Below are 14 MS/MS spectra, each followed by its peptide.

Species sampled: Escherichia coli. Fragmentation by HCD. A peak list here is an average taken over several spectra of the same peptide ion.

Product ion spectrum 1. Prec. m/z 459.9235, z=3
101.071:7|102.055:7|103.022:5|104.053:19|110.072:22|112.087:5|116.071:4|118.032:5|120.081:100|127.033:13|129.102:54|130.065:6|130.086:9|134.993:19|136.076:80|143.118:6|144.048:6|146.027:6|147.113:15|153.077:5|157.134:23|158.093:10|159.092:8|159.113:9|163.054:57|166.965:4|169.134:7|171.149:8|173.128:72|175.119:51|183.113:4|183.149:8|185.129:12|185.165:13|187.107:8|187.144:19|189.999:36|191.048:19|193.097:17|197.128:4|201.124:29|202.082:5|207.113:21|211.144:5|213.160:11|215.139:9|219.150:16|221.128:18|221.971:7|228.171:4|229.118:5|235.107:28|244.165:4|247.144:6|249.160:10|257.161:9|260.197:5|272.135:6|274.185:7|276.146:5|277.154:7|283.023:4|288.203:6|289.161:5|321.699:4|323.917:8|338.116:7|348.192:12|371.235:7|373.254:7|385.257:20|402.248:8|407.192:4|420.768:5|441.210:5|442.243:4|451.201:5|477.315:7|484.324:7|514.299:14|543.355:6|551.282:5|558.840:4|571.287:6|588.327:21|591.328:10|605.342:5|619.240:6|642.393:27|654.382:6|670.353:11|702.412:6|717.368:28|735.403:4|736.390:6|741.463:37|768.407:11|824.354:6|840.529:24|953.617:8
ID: SCAYLVVKEPLR
Estimated confidence: high, 99%
Marked peaks: 102.055 is imm(E); 112.087 is imm(R-NH3); 136.076 is imm(Y); 158.093 is y1-NH3; 163.054 is a2; 175.119 is y1; 191.048 is b2; 288.203 is y2; 321.699 is y5++; 338.116 is internal CAY; 348.192 is internal AYL; 371.235 is y6++; 385.257 is y3; 420.768 is y7++; 451.201 is internal CAYL; 477.315 is y8++; 514.299 is y4; 558.840 is y9++; 642.393 is y5; 741.463 is y6; 840.529 is y7; 953.617 is y8

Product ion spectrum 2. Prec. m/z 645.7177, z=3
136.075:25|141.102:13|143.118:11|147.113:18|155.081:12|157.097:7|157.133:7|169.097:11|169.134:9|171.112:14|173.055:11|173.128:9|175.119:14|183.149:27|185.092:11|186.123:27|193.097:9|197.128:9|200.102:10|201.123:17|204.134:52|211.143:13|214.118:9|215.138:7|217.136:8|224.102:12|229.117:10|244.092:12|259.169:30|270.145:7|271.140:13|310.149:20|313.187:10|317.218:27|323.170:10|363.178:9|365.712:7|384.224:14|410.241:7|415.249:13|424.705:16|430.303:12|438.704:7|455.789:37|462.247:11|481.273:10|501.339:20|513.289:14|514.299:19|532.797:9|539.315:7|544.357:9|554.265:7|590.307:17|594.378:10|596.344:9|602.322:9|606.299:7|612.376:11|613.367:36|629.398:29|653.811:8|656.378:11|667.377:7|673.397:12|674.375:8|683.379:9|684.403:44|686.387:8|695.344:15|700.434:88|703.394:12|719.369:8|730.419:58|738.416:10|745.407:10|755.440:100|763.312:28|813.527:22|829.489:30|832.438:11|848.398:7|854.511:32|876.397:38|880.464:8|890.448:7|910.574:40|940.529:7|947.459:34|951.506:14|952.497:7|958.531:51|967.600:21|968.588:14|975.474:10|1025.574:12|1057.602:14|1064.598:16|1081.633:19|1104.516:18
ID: [Carbamidomethyl]-GVTKAVAAVNGPIAQALIGK
Estimated confidence: fairly high, 85%
Runners-up: GVTK[Carbamidomethyl]AVAAVNGPIAQALIGK [very low, 10%]
These differ only in where the modification sits.
Marked peaks, taking the likeliest candidate: 143.118 is internal AV-CO; 147.113 is y1; 155.081 is internal GP; 171.112 is internal AV; 173.128 is internal VT-CO; 183.149 is internal PI-CO; 186.123 is a2; 200.102 is internal AQ; 201.123 is internal VT; 204.134 is y2; 211.143 is internal PI; 214.118 is b2; 271.140 is internal VNG; 313.187 is internal IAQ; 317.218 is y3; 384.224 is internal IAQA; 410.241 is internal PIAQ; 430.303 is y4; 455.789 is y9++; 481.273 is internal PIAQA; 501.339 is y5; 513.289 is b11++; 514.299 is b5; 596.344 is b6-NH3; 612.376 is y6-NH3; 613.367 is b6; 629.398 is y6; 667.377 is b7-NH3; 684.403 is b7; 700.434 is y7; 738.416 is b8-NH3; 755.440 is b8; 854.511 is b9; 910.574 is y9; 967.600 is y10; 968.588 is y10 13C; 1025.574 is b11; 1081.633 is y11

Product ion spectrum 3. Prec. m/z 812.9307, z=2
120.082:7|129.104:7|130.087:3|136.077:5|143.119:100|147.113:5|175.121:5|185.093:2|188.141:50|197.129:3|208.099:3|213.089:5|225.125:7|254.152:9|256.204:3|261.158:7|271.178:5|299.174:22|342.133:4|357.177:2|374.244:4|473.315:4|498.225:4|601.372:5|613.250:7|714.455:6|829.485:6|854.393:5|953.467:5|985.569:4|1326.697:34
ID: [Carbamidomethyl]-LQPDEGVDIQVLNK
Estimated confidence: high, 99%
Marked peaks: 129.104 is y1-H2O; 130.087 is y1-NH3; 143.119 is a1; 147.113 is y1; 185.093 is internal PD-CO; 213.089 is internal PD; 261.158 is y2; 271.178 is a2; 299.174 is b2; 342.133 is internal PDE; 357.177 is internal DIQ; 374.244 is y3; 473.315 is y4; 498.225 is internal PDEGV; 601.372 is y5; 613.250 is internal PDEGVD; 714.455 is y6; 829.485 is y7; 985.569 is y9; 1326.697 is y12

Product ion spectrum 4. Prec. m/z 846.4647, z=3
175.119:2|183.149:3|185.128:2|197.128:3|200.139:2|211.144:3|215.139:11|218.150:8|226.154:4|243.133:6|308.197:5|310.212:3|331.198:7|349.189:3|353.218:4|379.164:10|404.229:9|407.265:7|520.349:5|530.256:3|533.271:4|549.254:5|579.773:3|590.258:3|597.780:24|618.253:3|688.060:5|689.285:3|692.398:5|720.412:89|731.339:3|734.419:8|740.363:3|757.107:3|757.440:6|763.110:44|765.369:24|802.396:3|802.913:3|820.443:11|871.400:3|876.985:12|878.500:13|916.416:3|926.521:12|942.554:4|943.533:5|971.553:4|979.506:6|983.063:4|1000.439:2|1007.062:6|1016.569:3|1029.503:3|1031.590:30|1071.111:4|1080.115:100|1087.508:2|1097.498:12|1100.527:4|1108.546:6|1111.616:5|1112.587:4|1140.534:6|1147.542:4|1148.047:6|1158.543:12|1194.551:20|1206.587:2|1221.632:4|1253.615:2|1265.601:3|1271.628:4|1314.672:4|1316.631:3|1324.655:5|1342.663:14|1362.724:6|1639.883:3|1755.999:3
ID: C[Trioxidation]VKPPIVIGDISRPAPITVEWAK
Estimated confidence: high, 99%
Marked peaks: 200.139 is y2-H2O; 218.150 is y2; 308.197 is internal PPI; 310.212 is internal PIV; 379.164 is b3; 404.229 is y3; 407.265 is internal PPIV; 520.349 is internal PPIVI; 533.271 is y4; 720.412 is y20+++; 734.419 is y13++; 763.110 is y21+++; 820.443 is y15++; 876.985 is y16++; 926.521 is y17++; 943.533 is y8; 983.063 is y18++; 1031.590 is y19++; 1071.111 is y20-H2O++; 1080.115 is y20++; 1111.616 is y10; 1639.883 is y15

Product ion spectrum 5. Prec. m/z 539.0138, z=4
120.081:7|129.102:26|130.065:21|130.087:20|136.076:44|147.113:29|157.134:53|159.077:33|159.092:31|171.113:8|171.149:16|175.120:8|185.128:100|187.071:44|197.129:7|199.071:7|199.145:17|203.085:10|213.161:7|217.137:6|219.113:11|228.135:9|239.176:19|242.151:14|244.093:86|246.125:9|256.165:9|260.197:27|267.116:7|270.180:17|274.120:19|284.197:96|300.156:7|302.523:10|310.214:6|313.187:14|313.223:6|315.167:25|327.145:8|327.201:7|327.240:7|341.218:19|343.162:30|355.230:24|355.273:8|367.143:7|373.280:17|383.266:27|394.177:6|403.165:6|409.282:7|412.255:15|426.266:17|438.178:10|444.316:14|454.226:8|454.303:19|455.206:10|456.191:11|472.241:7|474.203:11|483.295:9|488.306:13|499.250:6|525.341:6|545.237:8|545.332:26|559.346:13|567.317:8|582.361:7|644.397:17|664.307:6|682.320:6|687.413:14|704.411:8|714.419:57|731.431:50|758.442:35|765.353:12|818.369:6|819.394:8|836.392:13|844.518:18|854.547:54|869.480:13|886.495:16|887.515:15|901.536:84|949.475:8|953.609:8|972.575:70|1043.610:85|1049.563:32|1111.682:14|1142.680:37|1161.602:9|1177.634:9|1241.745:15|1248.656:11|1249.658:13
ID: DAGVMAASW[Oxidation]AQYQAQDALIK
Estimated confidence: fairly high, 90%
Runners-up: DAGVM[Oxidation]AASWAQYQAQDALIK [very low, 10%]
These differ only in where the modification sits.
Marked peaks, taking the likeliest candidate: 129.102 is y1-H2O; 130.087 is y1-NH3; 136.076 is imm(Y); 147.113 is y1; 159.077 is a2; 159.092 is imm(W); 187.071 is b2; 228.135 is internal AGV; 244.093 is b3; 260.197 is y2; 274.120 is internal MAA; 300.156 is internal DAL; 315.167 is a4; 343.162 is b4; 355.273 is y3-H2O; 373.280 is y3; 444.316 is y4; 456.191 is b5-H2O; 474.203 is b5; 545.237 is b6; 559.346 is y5; 687.413 is y6; 758.442 is y7; 869.480 is y8-NH3; 886.495 is y8; 1049.563 is y9; 1177.634 is y10; 1248.656 is y11; 1249.658 is y11 13C

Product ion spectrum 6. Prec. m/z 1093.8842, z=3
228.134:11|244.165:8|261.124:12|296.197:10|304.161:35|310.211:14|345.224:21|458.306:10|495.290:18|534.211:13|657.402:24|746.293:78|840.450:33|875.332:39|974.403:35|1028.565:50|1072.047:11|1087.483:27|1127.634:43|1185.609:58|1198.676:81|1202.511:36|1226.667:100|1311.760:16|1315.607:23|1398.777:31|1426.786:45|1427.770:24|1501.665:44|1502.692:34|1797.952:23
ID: LTRLEVEESQPLVNAVWIDLVEPDDDER
Estimated confidence: fairly high, 90%
Marked peaks: 304.161 is y2; 310.211 is internal PLV; 495.290 is internal PLVNA; 534.211 is y4; 746.293 is y6; 840.450 is b15++; 875.332 is y7; 974.403 is y8; 1087.483 is y9; 1185.609 is b10; 1202.511 is y10; 1315.607 is y11; 1501.665 is y12; 1502.692 is y12 13C

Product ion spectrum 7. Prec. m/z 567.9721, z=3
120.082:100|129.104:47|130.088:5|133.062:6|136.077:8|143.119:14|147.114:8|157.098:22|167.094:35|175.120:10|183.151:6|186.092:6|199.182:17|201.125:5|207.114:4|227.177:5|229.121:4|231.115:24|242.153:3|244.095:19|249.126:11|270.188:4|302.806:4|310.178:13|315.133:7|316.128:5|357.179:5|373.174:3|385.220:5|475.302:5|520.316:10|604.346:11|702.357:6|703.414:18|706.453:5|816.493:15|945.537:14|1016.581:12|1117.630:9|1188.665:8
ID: LID[Carboxy]QATAEIVETAKR
Estimated confidence: high, 99%
Marked peaks: 175.120 is y1; 199.182 is a2; 227.177 is b2; 373.174 is internal ATAE; 475.302 is y4; 604.346 is y5; 703.414 is y6; 816.493 is y7; 945.537 is y8; 1016.581 is y9; 1117.630 is y10; 1188.665 is y11

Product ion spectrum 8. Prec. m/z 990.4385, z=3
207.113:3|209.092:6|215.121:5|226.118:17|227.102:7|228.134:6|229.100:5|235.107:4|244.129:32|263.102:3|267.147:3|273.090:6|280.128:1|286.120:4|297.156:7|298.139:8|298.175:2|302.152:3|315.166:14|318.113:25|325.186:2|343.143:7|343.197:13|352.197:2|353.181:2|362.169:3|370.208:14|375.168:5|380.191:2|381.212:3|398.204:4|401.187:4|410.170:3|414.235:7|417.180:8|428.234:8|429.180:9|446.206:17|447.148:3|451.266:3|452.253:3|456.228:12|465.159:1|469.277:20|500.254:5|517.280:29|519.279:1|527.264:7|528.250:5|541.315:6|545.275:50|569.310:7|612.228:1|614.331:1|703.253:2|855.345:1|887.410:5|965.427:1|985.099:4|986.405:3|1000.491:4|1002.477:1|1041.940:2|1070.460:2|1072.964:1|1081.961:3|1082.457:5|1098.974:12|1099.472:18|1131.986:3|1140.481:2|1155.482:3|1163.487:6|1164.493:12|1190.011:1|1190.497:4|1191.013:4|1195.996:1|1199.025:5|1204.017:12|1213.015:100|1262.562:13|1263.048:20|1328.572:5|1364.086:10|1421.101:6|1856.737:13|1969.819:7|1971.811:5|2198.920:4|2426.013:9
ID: KDAMVPMGGLLCM[Oxidation]KDNSFFDVYTEC[Ammonia-loss]R
Estimated confidence: fairly high, 90%
Marked peaks: 207.113 is internal SF-CO; 226.118 is b2-H2O; 227.102 is b2-NH3; 228.134 is internal GGL; 229.100 is internal PM; 235.107 is internal SF; 244.129 is b2; 263.102 is internal FD; 286.120 is internal PMG; 297.156 is b3-H2O; 298.139 is b3-NH3; 302.152 is internal AMV; 315.166 is b3; 318.113 is internal DAM; 343.143 is internal PMGG; 362.169 is internal FDV; 410.170 is internal FFD; 417.180 is internal DAMV; 429.180 is b4-NH3; 446.206 is b4; 456.228 is internal PMGGL; 517.280 is a5; 527.264 is b5-H2O; 528.250 is b5-NH3; 545.275 is b5; 569.310 is internal PMGGLL; 887.410 is b9; 1000.491 is b10; 1041.940 is y17++; 1070.460 is y18++; 1098.974 is y19++; 1099.472 is y19++ 13C; 1155.482 is y20-H2O++; 1164.493 is y20++; 1204.017 is y21-H2O++; 1213.015 is y21++; 1262.562 is y22++; 1263.048 is y22++ 13C; 1421.101 is y25++; 1856.737 is y15; 1969.819 is y16

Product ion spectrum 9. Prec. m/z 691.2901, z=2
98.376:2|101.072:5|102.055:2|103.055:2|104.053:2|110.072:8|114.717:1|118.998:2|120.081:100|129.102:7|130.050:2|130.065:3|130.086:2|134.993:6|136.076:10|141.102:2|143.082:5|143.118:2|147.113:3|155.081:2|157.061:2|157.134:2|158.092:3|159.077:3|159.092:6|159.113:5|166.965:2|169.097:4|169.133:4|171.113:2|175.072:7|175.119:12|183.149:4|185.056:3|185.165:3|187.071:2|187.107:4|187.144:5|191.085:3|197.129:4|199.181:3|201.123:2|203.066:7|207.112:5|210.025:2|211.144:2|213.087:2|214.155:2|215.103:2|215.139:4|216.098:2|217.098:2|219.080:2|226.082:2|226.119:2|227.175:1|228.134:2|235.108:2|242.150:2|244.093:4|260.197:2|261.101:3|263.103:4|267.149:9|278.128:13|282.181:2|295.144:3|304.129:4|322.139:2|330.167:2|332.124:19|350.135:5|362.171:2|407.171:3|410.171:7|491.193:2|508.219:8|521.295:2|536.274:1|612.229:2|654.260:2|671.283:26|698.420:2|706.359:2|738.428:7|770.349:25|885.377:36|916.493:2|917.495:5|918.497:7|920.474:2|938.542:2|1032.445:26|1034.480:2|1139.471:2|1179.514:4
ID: DSFFDVYTECR
Estimated confidence: high, 99%
Marked peaks: 102.055 is imm(E); 120.081 is imm(F); 136.076 is imm(Y); 158.092 is y1-NH3; 175.072 is a2; 175.119 is y1; 185.056 is b2-H2O; 187.107 is internal DV-CO; 203.066 is b2; 207.112 is internal SF-CO; 215.103 is internal DV; 217.098 is internal SF-H2O; 235.108 is internal SF; 261.101 is y2-NH3; 263.103 is internal FD; 267.149 is internal FF-CO; 278.128 is y2; 295.144 is internal FF; 322.139 is a3; 332.124 is b3-H2O; 350.135 is b3; 362.171 is internal FDV; 407.171 is y3; 410.171 is internal FFD; 491.193 is y4-NH3; 508.219 is y4; 612.229 is b5; 654.260 is y5-NH3; 671.283 is y5; 770.349 is y6; 885.377 is y7; 1032.445 is y8; 1179.514 is y9

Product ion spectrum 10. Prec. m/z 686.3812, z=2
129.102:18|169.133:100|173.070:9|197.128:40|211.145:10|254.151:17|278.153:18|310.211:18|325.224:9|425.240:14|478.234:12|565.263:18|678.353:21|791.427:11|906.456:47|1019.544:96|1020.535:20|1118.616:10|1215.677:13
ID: [Carbamyl]-LPVLDLISAEMK
Estimated confidence: high, 99%
Marked peaks: 129.102 is a1; 169.133 is internal PV-CO; 197.128 is internal PV; 254.151 is b2; 278.153 is y2; 310.211 is internal PVL; 325.224 is a3; 425.240 is internal PVLD; 478.234 is y4; 565.263 is y5; 678.353 is y6; 791.427 is y7; 906.456 is y8; 1019.544 is y9; 1020.535 is y9 13C; 1118.616 is y10; 1215.677 is y11

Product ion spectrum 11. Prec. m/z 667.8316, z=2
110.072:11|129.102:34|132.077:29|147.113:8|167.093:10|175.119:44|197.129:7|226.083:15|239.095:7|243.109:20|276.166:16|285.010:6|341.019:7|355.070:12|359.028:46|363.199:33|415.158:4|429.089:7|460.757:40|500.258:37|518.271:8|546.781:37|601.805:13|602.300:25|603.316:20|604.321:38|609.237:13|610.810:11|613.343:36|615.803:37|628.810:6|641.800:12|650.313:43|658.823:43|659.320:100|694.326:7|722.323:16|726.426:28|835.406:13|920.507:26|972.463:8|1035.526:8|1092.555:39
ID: NQGDH[Carbamidomethyl]LLHSTR
Estimated confidence: high, 99%
Marked peaks: 110.072 is imm(H); 175.119 is y1; 226.083 is b2-NH3; 243.109 is b2; 276.166 is y2; 363.199 is y3; 415.158 is b4; 460.757 is y7++; 500.258 is y4; 518.271 is y8++; 546.781 is y9++; 601.805 is y10-H2O++; 602.300 is y10-NH3++; 609.237 is b5; 610.810 is y10++; 613.343 is y5; 658.823 is prec-H2O++; 659.320 is prec-NH3++; 694.326 is a6; 722.323 is b6; 726.426 is y6; 835.406 is b7; 920.507 is y7; 972.463 is b8; 1035.526 is y8; 1092.555 is y9

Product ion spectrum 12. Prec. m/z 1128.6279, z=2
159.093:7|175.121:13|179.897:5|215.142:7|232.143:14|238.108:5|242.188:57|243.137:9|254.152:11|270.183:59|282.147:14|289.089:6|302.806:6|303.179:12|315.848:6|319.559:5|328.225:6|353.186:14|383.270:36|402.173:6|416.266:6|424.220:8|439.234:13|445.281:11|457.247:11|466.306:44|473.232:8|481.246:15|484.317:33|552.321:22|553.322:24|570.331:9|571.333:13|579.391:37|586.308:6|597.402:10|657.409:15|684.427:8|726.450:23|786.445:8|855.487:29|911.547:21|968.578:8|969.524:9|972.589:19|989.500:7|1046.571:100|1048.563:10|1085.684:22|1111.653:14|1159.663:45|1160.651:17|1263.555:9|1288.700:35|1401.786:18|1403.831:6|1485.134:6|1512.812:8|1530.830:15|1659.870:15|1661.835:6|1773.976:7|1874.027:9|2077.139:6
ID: [Carbamidomethyl]-VLLTLEELELPYEQILAGR
Estimated confidence: high, 99%
Marked peaks: 175.121 is y1; 215.142 is internal LT; 232.143 is y2; 242.188 is a2; 243.137 is internal LE; 270.183 is b2; 303.179 is y3; 328.225 is internal LLT; 383.270 is b3; 416.266 is y4; 466.306 is b4-H2O; 473.232 is internal TLEE; 484.317 is b4; 571.333 is y10-H2O++; 579.391 is b5-H2O; 597.402 is b5; 657.409 is y6; 726.450 is b6; 786.445 is y7; 855.487 is b7; 968.578 is b8; 1046.571 is y9; 1159.663 is y10; 1160.651 is y10 13C; 1288.700 is y11; 1401.786 is y12; 1512.812 is y13-H2O; 1530.830 is y13; 1659.870 is y14; 1874.027 is y16

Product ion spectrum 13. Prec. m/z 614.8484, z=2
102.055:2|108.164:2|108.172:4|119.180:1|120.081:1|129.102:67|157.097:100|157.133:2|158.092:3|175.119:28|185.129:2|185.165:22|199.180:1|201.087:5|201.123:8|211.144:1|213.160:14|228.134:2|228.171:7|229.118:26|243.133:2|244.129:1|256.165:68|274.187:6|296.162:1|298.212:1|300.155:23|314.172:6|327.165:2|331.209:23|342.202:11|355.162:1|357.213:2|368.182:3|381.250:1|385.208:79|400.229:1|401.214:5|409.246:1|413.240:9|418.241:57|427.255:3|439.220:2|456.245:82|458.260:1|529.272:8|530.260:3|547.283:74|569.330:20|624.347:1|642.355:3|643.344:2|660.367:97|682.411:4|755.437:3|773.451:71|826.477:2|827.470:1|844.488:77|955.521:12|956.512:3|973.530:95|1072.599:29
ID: [Carbamyl]-LVEALLESGVR
Estimated confidence: high, 99%
Marked peaks: 102.055 is imm(E); 129.102 is a1; 157.097 is b1; 157.133 is internal AL-CO; 158.092 is y1-NH3; 175.119 is y1; 185.129 is internal AL; 201.087 is internal EA; 201.123 is internal VE-CO; 228.171 is a2; 229.118 is internal VE; 243.133 is internal LE; 244.129 is internal SGV; 256.165 is b2; 274.187 is y2; 296.162 is internal EAL-H2O; 298.212 is internal ALL; 300.155 is internal VEA; 314.172 is internal EAL; 331.209 is y3; 357.213 is a3; 385.208 is b3; 400.229 is y4-H2O; 401.214 is y4-NH3; 413.240 is internal VEAL; 418.241 is y4; 427.255 is internal EALL; 456.245 is b4; 529.272 is y5-H2O; 530.260 is y5-NH3; 547.283 is y5; 569.330 is b5; 642.355 is y6-H2O; 643.344 is y6-NH3; 660.367 is y6; 682.411 is b6; 755.437 is y7-H2O; 773.451 is y7; 826.477 is y8-H2O; 827.470 is y8-H2O 13C; 844.488 is y8; 956.512 is y9-NH3; 973.530 is y9; 1072.599 is y10

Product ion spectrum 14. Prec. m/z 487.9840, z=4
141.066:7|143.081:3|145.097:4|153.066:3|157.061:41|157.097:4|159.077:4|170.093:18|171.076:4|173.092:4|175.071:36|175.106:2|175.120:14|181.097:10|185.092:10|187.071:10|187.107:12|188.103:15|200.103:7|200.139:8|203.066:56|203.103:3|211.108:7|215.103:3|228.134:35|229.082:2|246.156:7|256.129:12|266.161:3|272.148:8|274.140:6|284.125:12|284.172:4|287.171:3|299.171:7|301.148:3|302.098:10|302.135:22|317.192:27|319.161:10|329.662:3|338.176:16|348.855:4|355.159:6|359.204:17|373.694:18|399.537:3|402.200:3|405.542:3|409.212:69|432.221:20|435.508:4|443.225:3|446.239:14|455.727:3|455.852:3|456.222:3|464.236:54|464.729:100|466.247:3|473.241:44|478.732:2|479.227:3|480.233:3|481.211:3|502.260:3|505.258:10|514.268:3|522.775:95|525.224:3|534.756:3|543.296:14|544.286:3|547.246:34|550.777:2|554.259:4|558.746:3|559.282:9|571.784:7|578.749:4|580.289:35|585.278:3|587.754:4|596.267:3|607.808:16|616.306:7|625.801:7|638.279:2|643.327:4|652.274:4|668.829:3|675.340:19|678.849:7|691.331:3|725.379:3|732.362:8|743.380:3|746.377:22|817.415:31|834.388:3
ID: DVNAM[Oxidation]RSDVQAAKDDAAR
Estimated confidence: high, 99%
Marked peaks: 143.081 is internal AA; 159.077 is internal DA-CO; 175.071 is internal SD-CO; 175.120 is y1; 187.071 is internal DA; 187.107 is a2; 200.103 is internal QA; 200.139 is internal AK; 203.066 is internal SD; 215.103 is b2; 228.134 is internal VQ; 246.156 is y2; 284.125 is internal SDV-H2O; 299.171 is internal VQA; 301.148 is a3; 302.098 is internal DDA; 302.135 is internal SDV; 317.192 is y3; 329.662 is y6-NH3++; 338.176 is y6++; 348.855 is y10+++; 373.694 is y7++; 409.212 is y8++; 432.221 is y4; 464.236 is y9-H2O++; 464.729 is y9-NH3++; 473.241 is y9++; 514.268 is y10-NH3++; 522.775 is y10++; 547.246 is y5; 571.784 is y11-NH3++; 580.289 is y11++; 675.340 is y6; 746.377 is y7; 817.415 is y8